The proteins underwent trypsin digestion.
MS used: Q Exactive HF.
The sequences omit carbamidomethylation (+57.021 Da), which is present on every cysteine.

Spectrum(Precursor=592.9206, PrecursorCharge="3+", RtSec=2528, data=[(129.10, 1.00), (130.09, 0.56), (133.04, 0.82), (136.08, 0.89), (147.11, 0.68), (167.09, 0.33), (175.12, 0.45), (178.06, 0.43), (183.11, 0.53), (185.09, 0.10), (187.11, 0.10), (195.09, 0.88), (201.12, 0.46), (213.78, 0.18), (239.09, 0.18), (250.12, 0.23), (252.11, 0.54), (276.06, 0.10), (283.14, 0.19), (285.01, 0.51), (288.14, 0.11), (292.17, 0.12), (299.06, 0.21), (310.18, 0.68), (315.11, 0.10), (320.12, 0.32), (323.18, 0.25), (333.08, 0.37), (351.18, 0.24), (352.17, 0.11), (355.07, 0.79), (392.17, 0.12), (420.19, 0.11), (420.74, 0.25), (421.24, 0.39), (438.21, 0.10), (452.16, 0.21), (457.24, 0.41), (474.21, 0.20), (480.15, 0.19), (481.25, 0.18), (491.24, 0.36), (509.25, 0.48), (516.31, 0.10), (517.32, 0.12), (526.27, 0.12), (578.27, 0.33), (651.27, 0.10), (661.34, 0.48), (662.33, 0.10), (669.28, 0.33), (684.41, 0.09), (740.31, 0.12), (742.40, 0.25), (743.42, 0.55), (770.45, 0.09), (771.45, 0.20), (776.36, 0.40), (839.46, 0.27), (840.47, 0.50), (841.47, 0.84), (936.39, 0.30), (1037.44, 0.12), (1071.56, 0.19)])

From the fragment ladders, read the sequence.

The precursor sits at m/z 592.9206 with charge 3+, so the neutral mass is 1775.740 Da.

y ladder from the C-terminus, baseline water + proton = 19.018:
y1 147.11: +128.09 = K
y2 310.18: +163.07 = Y
y3 457.24: +147.06 = F
y5 661.34: +204.10 = a gap, perhaps F + G
y6 776.36: +115.02 = D
y7 936.39: +160.03 = C(+57.02)
y8 1037.44: +101.05 = T
Gap from the last y ion to MH+: 739.31 = a gap, not read here

Reading the b ions from the N-terminus, with a proton (1.007) as the start:
b2 195.09: +194.08 = a gap, perhaps G + H
b3 252.11: +57.02 = G
b4 351.18: +99.07 = V
b5 438.21: +87.03 = S
b6 509.25: +71.04 = A
b7 669.28: +160.03 = C(+57.02)
b8 740.31: +71.03 = A

What the steps support is [194.08]GVSACATCD[204.10]FYK; they leave the rest open.

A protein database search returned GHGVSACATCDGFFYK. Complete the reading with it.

194.08 = GH (calculated 194.080)
204.10 = GF (calculated 204.090)
The whole peptide comes to 1775.740 Da, against 1775.740 measured.

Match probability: 99%
Ions assigned: 129.10: y1-H2O; 130.09: y1-NH3; 133.04: immonium C(cam); 136.08: immonium Y; 147.11: y1; 167.09: a2; 195.09: b2; 252.11: b3; 292.17: y2-H2O; 310.18: y2; 320.12: DGF internal; 323.18: a4; 333.08: CDG internal; 351.18: b4; 352.17: GFF internal; 438.21: b5; 457.24: y3; 480.15: CDGF internal; 481.25: a6; 491.24: b6-H2O; 509.25: b6; 651.27: b7-H2O; 661.34: y5; 669.28: b7; 740.31: b8; 776.36: y6; 936.39: y7; 1037.44: y8